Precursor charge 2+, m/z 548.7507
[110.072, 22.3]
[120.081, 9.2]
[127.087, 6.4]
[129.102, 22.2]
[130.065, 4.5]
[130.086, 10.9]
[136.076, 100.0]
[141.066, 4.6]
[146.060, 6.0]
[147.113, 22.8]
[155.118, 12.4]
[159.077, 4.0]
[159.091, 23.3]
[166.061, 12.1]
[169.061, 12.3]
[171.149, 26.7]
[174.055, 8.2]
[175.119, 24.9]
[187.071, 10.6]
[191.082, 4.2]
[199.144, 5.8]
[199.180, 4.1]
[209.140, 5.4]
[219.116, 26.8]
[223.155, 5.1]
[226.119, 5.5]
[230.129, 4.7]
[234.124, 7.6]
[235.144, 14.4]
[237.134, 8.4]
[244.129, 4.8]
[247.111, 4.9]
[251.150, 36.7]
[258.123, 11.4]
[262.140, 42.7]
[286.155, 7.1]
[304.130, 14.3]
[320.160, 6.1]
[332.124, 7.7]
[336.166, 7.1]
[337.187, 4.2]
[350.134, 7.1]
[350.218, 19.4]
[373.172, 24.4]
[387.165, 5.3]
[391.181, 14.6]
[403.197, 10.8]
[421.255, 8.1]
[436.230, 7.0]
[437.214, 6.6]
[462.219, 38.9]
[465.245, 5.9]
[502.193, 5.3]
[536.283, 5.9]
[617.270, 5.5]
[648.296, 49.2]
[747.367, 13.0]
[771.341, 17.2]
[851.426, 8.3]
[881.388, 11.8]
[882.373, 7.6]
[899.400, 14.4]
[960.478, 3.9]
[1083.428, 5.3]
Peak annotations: 129.102 -> y1-H2O+ | 130.086 -> y1-NH3+ | 136.076 -> Y immonium | 147.113 -> y1+ | 159.077 -> a2+ | 159.091 -> W immonium | 169.061 -> b2-H2O+ | 187.071 -> b2+ | 230.129 -> int WA-CO | 244.129 -> y2-H2O+ | 258.123 -> int WA | 262.140 -> y2+ | 286.155 -> int VW | 320.160 -> int GYV | 332.124 -> b3-H2O+ | 350.134 -> b3+ | 373.172 -> y3-H2O+ | 387.165 -> int WAE | 391.181 -> y3+ | 462.219 -> y4+ | 502.193 -> int WAED | 617.270 -> b5-H2O+ | 648.296 -> y5+ | 747.367 -> y6+
Potential peptides:
#1 EGYVWAEDK (99%)
Modified residues: none | Calculated monoisotopic mass: 1095.4873 Da | Precursor error: -0.4 ppm | Explained intensity: 52% | Backbone bonds with an ion: 7 of 8 | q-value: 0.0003 | Residues the ladder does not order: E1-G2

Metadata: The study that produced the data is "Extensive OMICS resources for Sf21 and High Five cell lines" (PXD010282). Species in the dataset: Spodoptera frugiperda and Trichoplusia ni. Sample conditions: strain: Sf21; material: cells; extract: tryptic peptides, high pH reversed-phase prefractionated; method: MaxQuant Andromeda peak list, HCD FTMS. Cleavage enzyme: trypsin. Fragment m/z values are singly charged equivalents where a charge could be assigned, and as recorded otherwise.